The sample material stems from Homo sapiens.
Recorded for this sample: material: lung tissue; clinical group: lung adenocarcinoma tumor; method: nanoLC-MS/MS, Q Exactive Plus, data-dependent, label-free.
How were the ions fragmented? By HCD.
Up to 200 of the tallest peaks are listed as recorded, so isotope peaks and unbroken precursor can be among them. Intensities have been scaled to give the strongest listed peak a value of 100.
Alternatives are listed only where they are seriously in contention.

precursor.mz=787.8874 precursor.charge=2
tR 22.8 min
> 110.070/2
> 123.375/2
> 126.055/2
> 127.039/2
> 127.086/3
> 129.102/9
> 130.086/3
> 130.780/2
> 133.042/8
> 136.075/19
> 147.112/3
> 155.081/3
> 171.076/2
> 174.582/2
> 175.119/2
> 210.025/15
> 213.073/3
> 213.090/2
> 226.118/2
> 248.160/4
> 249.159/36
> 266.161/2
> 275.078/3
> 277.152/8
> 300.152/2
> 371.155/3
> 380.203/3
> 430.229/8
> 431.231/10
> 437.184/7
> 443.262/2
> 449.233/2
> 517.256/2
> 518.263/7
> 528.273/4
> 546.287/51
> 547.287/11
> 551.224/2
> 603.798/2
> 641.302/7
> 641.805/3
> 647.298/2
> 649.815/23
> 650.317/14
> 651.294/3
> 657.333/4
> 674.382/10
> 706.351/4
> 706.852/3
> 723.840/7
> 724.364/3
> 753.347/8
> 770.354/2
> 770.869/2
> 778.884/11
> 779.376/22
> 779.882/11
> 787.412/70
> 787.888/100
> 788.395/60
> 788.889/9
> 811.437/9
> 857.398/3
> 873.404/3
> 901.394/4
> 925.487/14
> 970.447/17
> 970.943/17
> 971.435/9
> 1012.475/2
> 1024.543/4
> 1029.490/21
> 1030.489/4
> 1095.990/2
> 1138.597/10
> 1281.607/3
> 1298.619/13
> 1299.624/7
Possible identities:
1. YIC[+57.0215]NVNHKPSNTK	99%
Modified residues: carbamidomethylation on C3; Elemental formula: C67H107N21O21S; Precursor error: -4.4 ppm; Matched intensity: 71%; Measured neutral mass: 1573.760 Da; Stretches of unproven order: S10-N11
Peak identities: 787.888 -> parent(2+), 788.395 -> parent(2+) isotope, 546.287 -> y5, 249.159 -> a2, 649.815 -> y11(2+), 779.376 -> parent-NH3(2+), 1029.490 -> b8, 136.075 -> immonium Y, 650.317 -> y11(2+) isotope, 925.487 -> y8, 1298.619 -> y11, 778.884 -> parent-H2O(2+), 779.882 -> parent-NH3(2+) isotope, 547.287 -> y5 isotope, 674.382 -> y6, 1138.597 -> y10, 788.889 -> parent(2+) 2nd isotope, 811.437 -> y7, 129.102 -> y1-H2O, 133.042 -> immonium C(cam), 277.152 -> b2, 1299.624 -> y11 isotope, 437.184 -> b3, 641.302 -> y11-NH3(2+), 706.351 -> y12(2+), 1030.489 -> b8 isotope, 901.394 -> b7, 1024.543 -> y9, 528.273 -> y5-H2O, 248.160 -> y2, 641.805 -> y11-NH3(2+) isotope, 1281.607 -> y11-NH3, 275.078 -> internal-C[+57.0215]N, 873.404 -> a7, 147.112 -> y1, 706.852 -> y12(2+) isotope, 130.086 -> y1-NH3, 380.203 -> internal-NHK, 551.224 -> b4, 1012.475 -> b8-NH3, 449.233 -> y4, 266.161 -> internal-HK, 110.070 -> immonium H